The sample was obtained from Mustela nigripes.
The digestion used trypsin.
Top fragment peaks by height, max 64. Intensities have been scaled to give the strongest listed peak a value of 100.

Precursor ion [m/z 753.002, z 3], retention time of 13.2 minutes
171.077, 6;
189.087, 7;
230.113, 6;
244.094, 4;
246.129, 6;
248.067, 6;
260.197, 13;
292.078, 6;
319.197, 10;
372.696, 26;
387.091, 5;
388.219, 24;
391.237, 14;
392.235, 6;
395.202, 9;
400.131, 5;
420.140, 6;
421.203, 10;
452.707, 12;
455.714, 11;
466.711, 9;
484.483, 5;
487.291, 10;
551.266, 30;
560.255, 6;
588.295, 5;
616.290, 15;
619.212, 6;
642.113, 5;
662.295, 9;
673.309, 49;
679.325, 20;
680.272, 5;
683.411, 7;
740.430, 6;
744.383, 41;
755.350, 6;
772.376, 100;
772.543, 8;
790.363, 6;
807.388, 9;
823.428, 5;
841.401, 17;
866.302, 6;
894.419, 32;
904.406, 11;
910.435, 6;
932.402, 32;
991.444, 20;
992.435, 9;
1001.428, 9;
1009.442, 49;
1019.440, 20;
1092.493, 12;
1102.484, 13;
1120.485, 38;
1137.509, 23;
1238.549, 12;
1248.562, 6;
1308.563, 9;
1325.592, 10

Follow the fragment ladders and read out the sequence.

From precursor m/z 753.002 and charge 3+, the neutral mass comes to 2255.984 Da.

y ladder as read from the C-terminus, with water plus a proton (19.018) as the base:
y2 260.197: +241.179 = tentatively K + L/I, order unknown
y3 391.237: +131.040 = M
y4 551.266: +160.029 = C(+57.02)
y5 679.325: +128.059 = Q
y6 807.388: +128.063 = Q
y7 894.419: +87.031 = S
y8 1009.442: +115.023 = tentatively D
y9 1137.509: +128.067 = Q
y10 1238.549: +101.040 = T
y11 1325.592: +87.043 = S
How far from the last y ion to MH+? 931.40 = a gap (residues unknown)

b series, read from the N-terminus, beginning at a proton (1.007):
b ion 616.290: +615.283 = a gap (residues unknown)
b ion 673.309: +57.019 = G
b ion 772.376: +99.067 = V
b ion 932.402: +160.026 = C(+57.02)
b ion 1019.440: +87.038 = S
b ion 1120.485: +101.045 = T
b ion 1248.562: +128.077 = Q

The steps fix [gap 615.283]GVC[Carbamidomethyl]STQ[gap 115.023]SQQC[Carbamidomethyl]M[gap 241.179], where a mass stands for residues that they leave open.

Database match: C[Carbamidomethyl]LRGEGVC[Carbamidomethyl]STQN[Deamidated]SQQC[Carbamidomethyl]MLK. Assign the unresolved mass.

615.283: C[Carbamidomethyl]LRGE, 615.280 by calculation
115.023: N[Deamidated], 115.027 by calculation
241.179: LK, 241.179 by calculation
Peptide mass: 2255.976 Da (calculated).

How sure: 0.98
Marked peaks: 171.08 [ST-H2O internal]; 189.09 [ST internal]; 230.11 [TQ internal]; 244.09 [QN[Deamidated] internal]; 246.13 [a_2+]; 260.20 [y_2+]; 292.08 [C[Carbamidomethyl]M internal]; 391.24 [y_3+]; 420.14 [QC[Carbamidomethyl]M internal]; 466.71 [b_8++]; 551.27 [y_4+]; 560.26 [y_9-H2O++]; 588.30 [a_5+]; 616.29 [b_5+]; 662.30 [y_5-NH3+]; 673.31 [b_6+]; 679.33 [y_5+]; 744.38 [a_7+]; 755.35 [b_7-NH3+]; 772.38 [b_7+]; 790.36 [y_6-NH3+]; 807.39 [y_6+]; 894.42 [y_7+]; 932.40 [b_8+]; 991.44 [y_8-H2O+]; 992.44 [y_17++]; 1001.43 [b_9-H2O+]; 1009.44 [y_8+]; 1019.44 [b_9+]; 1092.49 [a_10+]; 1102.48 [b_10-H2O+]; 1120.49 [b_10+]; 1137.51 [y_9+]; 1238.55 [y_10+]; 1248.56 [b_11+]; 1308.56 [y_11-NH3+]; 1325.59 [y_11+]